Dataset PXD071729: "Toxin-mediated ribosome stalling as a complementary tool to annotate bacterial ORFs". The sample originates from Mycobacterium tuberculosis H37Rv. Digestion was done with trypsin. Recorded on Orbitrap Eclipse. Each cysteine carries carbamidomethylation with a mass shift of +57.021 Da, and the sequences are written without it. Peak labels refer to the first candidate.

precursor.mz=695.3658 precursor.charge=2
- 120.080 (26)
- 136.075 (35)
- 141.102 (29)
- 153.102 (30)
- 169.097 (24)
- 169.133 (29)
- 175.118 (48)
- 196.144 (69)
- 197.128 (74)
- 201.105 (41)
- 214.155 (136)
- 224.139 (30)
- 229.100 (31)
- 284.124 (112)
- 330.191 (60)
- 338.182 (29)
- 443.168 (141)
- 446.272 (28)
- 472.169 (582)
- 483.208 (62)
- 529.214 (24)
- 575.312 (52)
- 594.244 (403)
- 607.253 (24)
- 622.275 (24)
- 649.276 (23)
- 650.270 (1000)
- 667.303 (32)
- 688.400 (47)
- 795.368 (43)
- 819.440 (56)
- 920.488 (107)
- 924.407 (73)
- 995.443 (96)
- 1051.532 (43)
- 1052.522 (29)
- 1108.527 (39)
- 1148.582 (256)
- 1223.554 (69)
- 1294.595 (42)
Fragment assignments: 175.118 y1 | 446.272 y4 | 575.312 y5 | 688.400 y6 | 819.440 y7 | 920.488 y8 | 1051.532 y9 | 1148.582 y10 | 224.139 b2-18 | 214.155 a2
Candidate: QLPMTMLETIGR (almost certain)
Explained intensity: 20%
Backbone bonds with an ion: 8 of 11
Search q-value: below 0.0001
Protein: Conserved protein (Rv1871c, P95144)
Location: 26-37
Taxon: Mycobacterium tuberculosis
Neutral mass: 1388.717 Da